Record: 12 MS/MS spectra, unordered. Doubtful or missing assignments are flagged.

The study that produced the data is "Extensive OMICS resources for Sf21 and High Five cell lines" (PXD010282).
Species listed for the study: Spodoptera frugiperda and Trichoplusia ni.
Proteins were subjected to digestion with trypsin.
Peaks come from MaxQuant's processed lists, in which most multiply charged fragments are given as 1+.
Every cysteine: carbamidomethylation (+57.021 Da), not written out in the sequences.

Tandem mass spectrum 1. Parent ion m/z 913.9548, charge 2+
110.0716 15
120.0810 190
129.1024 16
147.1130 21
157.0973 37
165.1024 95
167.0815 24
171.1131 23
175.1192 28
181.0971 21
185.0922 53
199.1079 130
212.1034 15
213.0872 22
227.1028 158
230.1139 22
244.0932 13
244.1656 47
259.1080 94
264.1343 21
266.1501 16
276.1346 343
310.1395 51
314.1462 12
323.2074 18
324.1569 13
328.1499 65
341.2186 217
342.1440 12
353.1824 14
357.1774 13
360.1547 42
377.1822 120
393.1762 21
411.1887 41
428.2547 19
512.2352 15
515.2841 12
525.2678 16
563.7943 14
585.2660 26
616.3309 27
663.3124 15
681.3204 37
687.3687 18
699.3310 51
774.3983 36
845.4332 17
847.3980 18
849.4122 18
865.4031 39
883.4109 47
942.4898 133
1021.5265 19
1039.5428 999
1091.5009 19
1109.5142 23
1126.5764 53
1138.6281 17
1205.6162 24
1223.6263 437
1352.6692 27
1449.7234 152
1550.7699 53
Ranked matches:
- FQTPEPSPPASATSSPPK picked at isotope +1, probability 99%
Monoisotopic mass: 1824.8894 Da
Ion assignments:
120.0810	imm. F
129.1024	y1-H2O
147.1130	y1
157.0973	internal-PS-CO
167.0815	internal-PS-H2O
171.1131	internal-TP-CO
181.0971	internal-TP-H2O
185.0922	internal-PS
199.1079	internal-TP
212.1034	internal-QT-H2O
227.1028	internal-PE
230.1139	internal-QT
244.1656	y2
259.1080	b2-NH3
266.1501	internal-PPA
276.1346	b2
310.1395	internal-TPE-H2O
323.2074	y3-H2O
324.1569	internal-PEP
328.1499	internal-TPE
341.2186	y3
353.1824	internal-SPPA
360.1547	b3-NH3
377.1822	b3
411.1887	internal-PEPS
428.2547	y4
515.2841	y5
525.2678	internal-PPASAT
563.7943	y12(2+)
585.2660	b5-H2O
616.3309	y6
687.3687	y7
774.3983	y8
845.4332	y9
942.4898	y10
1021.5265	y11-H2O
1039.5428	y11
1126.5764	y12
1205.6162	y13-H2O
1223.6263	y13
1352.6692	y14
1449.7234	y15
1550.7699	y16

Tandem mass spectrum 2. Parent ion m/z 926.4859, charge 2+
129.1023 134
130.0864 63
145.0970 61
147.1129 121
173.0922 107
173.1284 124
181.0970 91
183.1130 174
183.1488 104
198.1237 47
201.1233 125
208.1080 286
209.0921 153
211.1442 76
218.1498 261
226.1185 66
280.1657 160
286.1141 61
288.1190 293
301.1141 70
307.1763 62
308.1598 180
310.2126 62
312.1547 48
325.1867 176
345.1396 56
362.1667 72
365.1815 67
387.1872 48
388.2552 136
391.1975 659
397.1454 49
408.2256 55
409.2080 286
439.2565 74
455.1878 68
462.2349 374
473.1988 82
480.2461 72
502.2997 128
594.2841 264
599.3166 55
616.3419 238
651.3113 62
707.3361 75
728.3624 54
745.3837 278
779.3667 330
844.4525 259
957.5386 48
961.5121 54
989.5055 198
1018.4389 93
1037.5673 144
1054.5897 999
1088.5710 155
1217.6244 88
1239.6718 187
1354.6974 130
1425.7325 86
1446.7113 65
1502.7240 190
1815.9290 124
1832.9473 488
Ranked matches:
- QPVTADGQPIVENNGIAK picked at isotope +1, probability 99%
Monoisotopic mass: 1849.9534 Da
Ion assignments:
129.1023	y1-H2O
130.0864	y1-NH3
145.0970	internal-TA-CO
147.1129	y1
173.0922	internal-TA
183.1488	internal-PI-CO
198.1237	a2
201.1233	y2-NH3
208.1080	b2-H2O
209.0921	b2-NH3
211.1442	internal-PI
218.1498	y2
226.1185	b2
286.1141	internal-NNG
288.1190	internal-TAD
301.1141	internal-DGQ
307.1763	b3-H2O
308.1598	b3-NH3
310.2126	internal-PIV
325.1867	b3
345.1396	internal-TADG
387.1872	internal-VTAD
388.2552	y4
408.2256	b4-H2O
409.2080	b4-NH3
439.2565	internal-PIVE
480.2461	b5-NH3
502.2997	y5
594.2841	b6-H2O
599.3166	y6-NH3
616.3419	y6
651.3113	b7-H2O
728.3624	y7-NH3
745.3837	y7
779.3667	b8-H2O
844.4525	y8
957.5386	y9
989.5055	b10-H2O
1037.5673	y10-NH3
1054.5897	y10
1088.5710	b11-H2O
1217.6244	b12-H2O
1239.6718	y12
1354.6974	y13
1425.7325	y14
1502.7240	b15-H2O

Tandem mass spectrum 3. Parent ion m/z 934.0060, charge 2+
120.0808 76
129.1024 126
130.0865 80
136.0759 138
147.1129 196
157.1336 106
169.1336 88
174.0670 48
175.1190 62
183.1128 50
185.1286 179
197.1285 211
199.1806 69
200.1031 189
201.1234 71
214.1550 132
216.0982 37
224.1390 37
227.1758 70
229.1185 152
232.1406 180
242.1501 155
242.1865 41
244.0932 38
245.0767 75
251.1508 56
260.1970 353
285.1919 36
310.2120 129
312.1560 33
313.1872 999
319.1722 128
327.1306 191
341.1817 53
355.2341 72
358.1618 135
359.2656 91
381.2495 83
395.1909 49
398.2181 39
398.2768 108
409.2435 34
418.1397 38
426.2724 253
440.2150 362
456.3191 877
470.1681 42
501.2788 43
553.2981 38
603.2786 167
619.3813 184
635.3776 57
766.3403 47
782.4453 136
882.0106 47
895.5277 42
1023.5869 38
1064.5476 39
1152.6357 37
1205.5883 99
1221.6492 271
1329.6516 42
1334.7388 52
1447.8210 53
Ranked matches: none found

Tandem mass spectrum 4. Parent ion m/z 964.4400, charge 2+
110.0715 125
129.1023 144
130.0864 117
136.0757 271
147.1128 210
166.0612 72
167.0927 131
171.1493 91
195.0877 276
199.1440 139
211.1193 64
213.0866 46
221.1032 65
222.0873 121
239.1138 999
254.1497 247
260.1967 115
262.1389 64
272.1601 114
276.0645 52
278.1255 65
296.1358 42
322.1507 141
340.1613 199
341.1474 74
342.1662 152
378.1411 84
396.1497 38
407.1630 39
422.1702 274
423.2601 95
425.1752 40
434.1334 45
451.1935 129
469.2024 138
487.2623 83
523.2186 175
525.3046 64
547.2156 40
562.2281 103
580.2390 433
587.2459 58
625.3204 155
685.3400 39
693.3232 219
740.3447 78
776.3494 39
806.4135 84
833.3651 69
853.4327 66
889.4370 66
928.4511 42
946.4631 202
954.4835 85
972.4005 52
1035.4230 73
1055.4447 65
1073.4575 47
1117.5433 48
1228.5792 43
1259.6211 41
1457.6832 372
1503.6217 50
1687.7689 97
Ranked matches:
- THTEPDQYTLDSDYIK picked at isotope +2, probability 90%
Monoisotopic mass: 1924.8691 Da
Ion assignments:
110.0715	imm. H
129.1023	y1-H2O
130.0864	y1-NH3
136.0757	imm. Y
147.1128	y1
211.1193	a2
213.0866	internal-PD
221.1032	b2-H2O
239.1138	b2
260.1967	y2
322.1507	b3-H2O
340.1613	b3
341.1474	internal-PDQ
423.2601	y3
451.1935	b4-H2O
469.2024	b4
625.3204	y5
740.3447	y6
853.4327	y7
954.4835	y8
972.4005	b8
1055.4447	b9-H2O
1073.4575	b9
1117.5433	y9
1228.5792	y10-NH3
1457.6832	y12
1503.6217	b13
1687.7689	y14

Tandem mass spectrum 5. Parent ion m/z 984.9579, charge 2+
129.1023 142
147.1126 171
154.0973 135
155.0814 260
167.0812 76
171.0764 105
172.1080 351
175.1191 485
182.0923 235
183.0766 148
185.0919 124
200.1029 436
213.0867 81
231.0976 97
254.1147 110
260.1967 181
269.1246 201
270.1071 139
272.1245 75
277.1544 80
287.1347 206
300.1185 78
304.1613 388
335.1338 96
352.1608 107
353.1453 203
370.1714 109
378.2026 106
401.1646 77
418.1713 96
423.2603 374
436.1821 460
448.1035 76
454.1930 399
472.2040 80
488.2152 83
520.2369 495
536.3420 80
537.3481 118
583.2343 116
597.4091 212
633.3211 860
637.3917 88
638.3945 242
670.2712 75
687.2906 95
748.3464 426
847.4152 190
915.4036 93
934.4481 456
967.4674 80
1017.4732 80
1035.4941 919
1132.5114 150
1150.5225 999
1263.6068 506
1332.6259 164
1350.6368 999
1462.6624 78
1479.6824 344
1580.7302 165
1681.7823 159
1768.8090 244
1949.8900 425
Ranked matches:
- QASTTESLDTSVDISEER picked at isotope +1, probability 99%
Monoisotopic mass: 1966.8967 Da
Ion assignments:
172.1080	a2
175.1191	y1
182.0923	b2-H2O
183.0766	b2-NH3
200.1029	b2
213.0867	internal-TE-H2O
231.0976	internal-TE
269.1246	b3-H2O
270.1071	b3-NH3
287.1347	b3
304.1613	y2
370.1714	b4-H2O
472.2040	b5-NH3
520.2369	y4
633.3211	y5
687.2906	b7-H2O
748.3464	y6
847.4152	y7
915.4036	b9-H2O
934.4481	y8
1035.4941	y9
1132.5114	y10-H2O
1150.5225	y10
1263.6068	y11
1332.6259	y12-H2O
1350.6368	y12
1462.6624	y13-NH3
1479.6824	y13
1580.7302	y14
1681.7823	y15
1768.8090	y16

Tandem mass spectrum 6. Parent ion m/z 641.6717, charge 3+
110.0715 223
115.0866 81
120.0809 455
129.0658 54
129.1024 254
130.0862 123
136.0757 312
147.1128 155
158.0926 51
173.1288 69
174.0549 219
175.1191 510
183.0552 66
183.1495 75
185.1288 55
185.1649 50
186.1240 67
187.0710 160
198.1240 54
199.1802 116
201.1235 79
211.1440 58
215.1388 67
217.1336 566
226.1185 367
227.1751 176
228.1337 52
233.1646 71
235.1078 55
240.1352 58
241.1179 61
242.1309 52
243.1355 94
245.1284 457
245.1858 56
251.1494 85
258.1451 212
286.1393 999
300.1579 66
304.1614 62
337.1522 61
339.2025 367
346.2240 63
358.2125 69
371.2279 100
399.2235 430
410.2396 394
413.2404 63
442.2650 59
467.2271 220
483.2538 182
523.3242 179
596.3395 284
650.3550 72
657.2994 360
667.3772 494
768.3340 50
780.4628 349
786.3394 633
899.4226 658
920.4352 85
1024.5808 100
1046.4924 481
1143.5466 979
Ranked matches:
- KEPQLAIPFIEW(kyn)YER, probability 90%
Monoisotopic mass: 1921.9938 Da
Ion assignments:
120.0809	imm. F
136.0757	imm. Y
158.0926	y1-NH3
175.1191	y1
183.1495	internal-IP-CO
185.1288	internal-LA
198.1240	internal-PQ-CO
211.1440	internal-IP
215.1388	internal-IE-CO
217.1336	internal-PF-CO
226.1185	internal-PQ
240.1352	b2-H2O
241.1179	b2-NH3
242.1309	b4(2+)
243.1355	internal-IE
245.1284	internal-PF
258.1451	b2
304.1614	y2
339.2025	internal-PQL
358.2125	internal-IPF
410.2396	internal-PQLA
467.2271	y3
483.2538	b4
523.3242	internal-PQLAI
596.3395	b5
650.3550	b6-NH3
657.2994	y4
667.3772	b6
768.3340	y5-H2O
780.4628	b7
786.3394	y5
899.4226	y6
1024.5808	b9
1046.4924	y7
1143.5466	y8

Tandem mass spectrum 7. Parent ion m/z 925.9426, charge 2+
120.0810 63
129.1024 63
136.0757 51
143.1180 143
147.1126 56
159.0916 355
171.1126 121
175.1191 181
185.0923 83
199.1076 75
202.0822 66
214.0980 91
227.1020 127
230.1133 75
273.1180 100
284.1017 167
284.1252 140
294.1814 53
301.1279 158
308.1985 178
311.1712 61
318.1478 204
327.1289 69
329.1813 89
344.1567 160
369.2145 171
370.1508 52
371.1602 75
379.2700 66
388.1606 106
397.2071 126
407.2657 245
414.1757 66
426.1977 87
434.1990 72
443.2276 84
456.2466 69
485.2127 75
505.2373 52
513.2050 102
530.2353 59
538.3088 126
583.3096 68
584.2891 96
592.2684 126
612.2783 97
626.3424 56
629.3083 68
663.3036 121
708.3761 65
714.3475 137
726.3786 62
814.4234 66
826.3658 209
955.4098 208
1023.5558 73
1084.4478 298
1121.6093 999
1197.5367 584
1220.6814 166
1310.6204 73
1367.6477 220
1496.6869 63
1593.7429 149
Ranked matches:
- GISPEGILEEYASAGSDR, probability 99%
Monoisotopic mass: 1849.8694 Da
Ion assignments:
136.0757	imm. Y
143.1180	a2
171.1126	b2
175.1191	y1
230.1133	internal-ASA
273.1180	y2-NH3
284.1252	internal-PEG
397.2071	internal-PEGI
434.1990	y4
505.2373	y5
592.2684	y6
663.3036	y7
826.3658	y8
955.4098	y9
1084.4478	y10
1197.5367	y11
1310.6204	y12
1367.6477	y13
1496.6869	y14
1593.7429	y15

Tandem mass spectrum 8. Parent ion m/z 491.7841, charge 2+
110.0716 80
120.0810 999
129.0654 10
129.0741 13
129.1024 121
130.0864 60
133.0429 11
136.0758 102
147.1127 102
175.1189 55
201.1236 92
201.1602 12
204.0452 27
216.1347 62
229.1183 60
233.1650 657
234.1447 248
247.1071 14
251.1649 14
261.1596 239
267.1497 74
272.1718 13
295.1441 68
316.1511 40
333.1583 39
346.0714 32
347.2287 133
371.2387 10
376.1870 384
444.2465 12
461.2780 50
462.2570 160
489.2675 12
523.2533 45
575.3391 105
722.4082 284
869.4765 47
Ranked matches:
- LFFIDISK, probability 99%
Monoisotopic mass: 981.5535 Da
Ion assignments:
120.0810	imm. F
129.1024	y1-H2O
130.0864	y1-NH3
147.1127	y1
201.1236	internal-IS
216.1347	y2-H2O
229.1183	internal-ID
233.1650	a2
234.1447	y2
261.1596	b2
267.1497	internal-FF-CO
295.1441	internal-FF
316.1511	internal-DIS
347.2287	y3
376.1870	internal-FID
444.2465	y4-H2O
462.2570	y4
489.2675	internal-FIDI
523.2533	internal-FFID
575.3391	y5
722.4082	y6
869.4765	y7

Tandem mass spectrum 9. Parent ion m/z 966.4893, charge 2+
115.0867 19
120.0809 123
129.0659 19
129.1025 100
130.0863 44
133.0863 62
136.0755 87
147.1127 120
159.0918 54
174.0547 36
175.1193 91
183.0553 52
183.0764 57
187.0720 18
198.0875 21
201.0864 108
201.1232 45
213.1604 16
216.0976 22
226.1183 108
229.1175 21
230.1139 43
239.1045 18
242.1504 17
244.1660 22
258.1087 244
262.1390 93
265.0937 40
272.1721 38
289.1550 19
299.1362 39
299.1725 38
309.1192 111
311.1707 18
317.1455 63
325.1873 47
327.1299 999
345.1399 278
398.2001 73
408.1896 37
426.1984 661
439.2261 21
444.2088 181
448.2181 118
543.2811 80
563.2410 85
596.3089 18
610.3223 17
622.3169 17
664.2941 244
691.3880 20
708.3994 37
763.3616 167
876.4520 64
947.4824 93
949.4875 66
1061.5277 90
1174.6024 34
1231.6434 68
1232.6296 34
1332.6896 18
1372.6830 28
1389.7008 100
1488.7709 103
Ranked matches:
- (fo)-TAGSVVGTGLNALVTDWDK, probability 90%
Monoisotopic mass: 1930.9636 Da
Ion assignments:
129.0659	internal-AG
129.1025	y1-H2O
130.0863	y1-NH3
147.1127	y1
159.0918	imm. W
183.0764	b2-H2O
198.0875	internal-AGS-H2O
201.0864	b2
201.1232	internal-VT
213.1604	internal-LV
216.0976	internal-AGS
230.1139	a3
258.1087	b3
262.1390	y2
299.1725	internal-LNA
317.1455	a4
327.1299	b4-H2O
345.1399	b4
426.1984	b5-H2O
444.2088	b5
448.2181	y3
543.2811	b6
563.2410	y4
664.2941	y5
763.3616	y6
876.4520	y7
947.4824	y8
1061.5277	y9
1174.6024	y10
1231.6434	y11
1332.6896	y12
1372.6830	y13-NH3
1389.7008	y13
1488.7709	y14

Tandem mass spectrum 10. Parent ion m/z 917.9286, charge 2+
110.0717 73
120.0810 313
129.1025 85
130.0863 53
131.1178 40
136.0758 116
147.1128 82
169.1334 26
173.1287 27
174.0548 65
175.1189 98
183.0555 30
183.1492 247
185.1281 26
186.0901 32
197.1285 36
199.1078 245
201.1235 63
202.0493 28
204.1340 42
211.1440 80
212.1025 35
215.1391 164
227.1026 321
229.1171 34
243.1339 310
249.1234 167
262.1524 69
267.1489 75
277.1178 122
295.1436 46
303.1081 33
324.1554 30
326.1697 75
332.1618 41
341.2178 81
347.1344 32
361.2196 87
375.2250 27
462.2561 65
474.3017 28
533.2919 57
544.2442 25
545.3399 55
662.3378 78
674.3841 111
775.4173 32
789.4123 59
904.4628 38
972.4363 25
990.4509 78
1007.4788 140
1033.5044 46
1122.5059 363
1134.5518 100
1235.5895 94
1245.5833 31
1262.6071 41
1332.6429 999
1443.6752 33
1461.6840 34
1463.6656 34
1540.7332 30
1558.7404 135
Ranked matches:
- FEPEPIDW(diox)DEAIVSR, probability 90%
Monoisotopic mass: 1833.8421 Da
Ion assignments:
120.0810	imm. F
175.1189	y1
183.1492	internal-PI-CO
185.1281	internal-AI
199.1078	internal-EP-CO
201.1235	internal-ID-CO
211.1440	internal-PI
227.1026	internal-EP
229.1171	internal-ID
249.1234	a2
262.1524	y2
277.1178	b2
324.1554	internal-PEP
326.1697	internal-PID
361.2196	y3
474.3017	y4
544.2442	internal-PIDW(diox)
545.3399	y5
674.3841	y6
789.4123	y7
990.4509	y8-NH3
1007.4788	y8
1122.5059	y9
1235.5895	y10
1332.6429	y11
1443.6752	y12-H2O
1461.6840	y12
1540.7332	y13-H2O
1558.7404	y13

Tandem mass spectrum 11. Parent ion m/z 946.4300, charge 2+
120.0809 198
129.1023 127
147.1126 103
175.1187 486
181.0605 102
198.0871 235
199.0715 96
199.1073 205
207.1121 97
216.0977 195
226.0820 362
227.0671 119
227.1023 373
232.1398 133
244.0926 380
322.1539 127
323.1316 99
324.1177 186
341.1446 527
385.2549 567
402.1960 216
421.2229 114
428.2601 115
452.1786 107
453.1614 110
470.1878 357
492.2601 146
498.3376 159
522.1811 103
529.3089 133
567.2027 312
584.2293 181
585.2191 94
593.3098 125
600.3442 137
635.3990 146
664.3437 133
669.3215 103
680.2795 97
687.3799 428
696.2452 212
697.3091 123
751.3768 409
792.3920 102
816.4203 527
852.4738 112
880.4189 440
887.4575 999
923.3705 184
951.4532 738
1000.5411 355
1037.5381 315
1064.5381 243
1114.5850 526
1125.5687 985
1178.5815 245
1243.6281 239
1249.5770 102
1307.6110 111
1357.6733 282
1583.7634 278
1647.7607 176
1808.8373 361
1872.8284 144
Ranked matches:
- QDPENENLAESATAVM(ox)R picked at isotope +1, probability 99%
Monoisotopic mass: 1889.8425 Da
Ion assignments:
175.1187	y1
199.1073	internal-PE-CO
216.0977	a2
226.0820	b2-H2O
227.0671	b2-NH3
227.1023	internal-PE
244.0926	b2
322.1539	y2
323.1316	b3-H2O
324.1177	b3-NH3
341.1446	b3
421.2229	y3
428.2601	y4-CH4SO
452.1786	b4-H2O
453.1614	b4-NH3
470.1878	b4
492.2601	y4
529.3089	y5-CH4SO
567.2027	b5-NH3
584.2293	b5
593.3098	y5
600.3442	y6-CH4SO
664.3437	y6
687.3799	y7-CH4SO
696.2452	b6-NH3
697.3091	internal-PENENL
751.3768	y7
816.4203	y8-CH4SO
880.4189	y8
887.4575	y9-CH4SO
923.3705	b8-NH3
951.4532	y9
1000.5411	y10-CH4SO
1064.5381	y10
1114.5850	y11-CH4SO
1178.5815	y11
1243.6281	y12-CH4SO
1357.6733	y13-CH4SO
1583.7634	y15-CH4SO
1647.7607	y15

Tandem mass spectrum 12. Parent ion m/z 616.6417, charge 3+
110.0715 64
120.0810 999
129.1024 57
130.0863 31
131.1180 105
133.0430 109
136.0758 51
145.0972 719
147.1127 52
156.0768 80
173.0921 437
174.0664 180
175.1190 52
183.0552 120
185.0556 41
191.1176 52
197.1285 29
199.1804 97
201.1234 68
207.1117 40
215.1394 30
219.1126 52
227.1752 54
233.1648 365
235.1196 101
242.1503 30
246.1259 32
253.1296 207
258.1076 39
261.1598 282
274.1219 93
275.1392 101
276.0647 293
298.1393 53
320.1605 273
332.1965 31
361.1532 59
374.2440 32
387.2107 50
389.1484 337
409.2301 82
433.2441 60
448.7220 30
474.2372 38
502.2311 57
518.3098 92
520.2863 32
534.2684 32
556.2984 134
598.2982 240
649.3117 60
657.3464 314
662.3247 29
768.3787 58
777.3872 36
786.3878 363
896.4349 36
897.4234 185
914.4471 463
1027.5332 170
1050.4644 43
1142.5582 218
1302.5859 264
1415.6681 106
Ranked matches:
- TAFLLCDIQETFRPH, probability 99%
Monoisotopic mass: 1846.9036 Da
Ion assignments:
110.0715	imm. H
120.0810	imm. F
133.0430	imm. C(cam)
145.0972	a2
156.0768	y1
173.0921	b2
191.1176	internal-AF-CO
199.1804	internal-LL-CO
219.1126	internal-AF
227.1752	internal-LL
233.1648	internal-FL-CO
235.1196	y2-H2O
242.1503	internal-IQ
246.1259	internal-LC-CO
253.1296	y2
258.1076	internal-QE
261.1598	internal-FL
274.1219	internal-LC
276.0647	internal-CD
320.1605	b3
332.1965	internal-AFL
374.2440	internal-FLL
389.1484	internal-LCD
409.2301	y3
433.2441	b4
448.7220	y7-H2O(2+)
502.2311	internal-LLCD
534.2684	internal-ETFR
556.2984	y4
657.3464	y5
768.3787	y6-H2O
786.3878	y6
896.4349	y7-H2O
897.4234	y7-NH3
914.4471	y7
1027.5332	y8
1142.5582	y9
1302.5859	y10
1415.6681	y11